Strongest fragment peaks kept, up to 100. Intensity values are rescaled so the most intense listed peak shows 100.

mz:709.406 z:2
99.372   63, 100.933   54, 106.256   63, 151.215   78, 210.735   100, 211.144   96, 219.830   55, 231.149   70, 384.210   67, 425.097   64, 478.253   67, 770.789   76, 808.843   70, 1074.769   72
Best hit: IPVKVEETSFIR (prob. 0.60)
Peak annotations: 211.14: b2

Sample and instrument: The sample comes from Candidatus Nitrosocaldus cavascurensis. Recorded for this sample: material: cell membrane fraction; medium: freshwater medium with 1 mM ammonium chloride and 1 mM pyruvate; setting: bioreactor batch culture at 68 °C, pH 7.0; extract: n-dodecyl-beta-D-maltoside solubilized membrane proteins, blue-native PAGE gel bands. Digestion protease: trypsin. Instrument for these spectra: Q Exactive HF. The peak lists were processed by MaxQuant, which moves fragments of known charge to their 1+ m/z.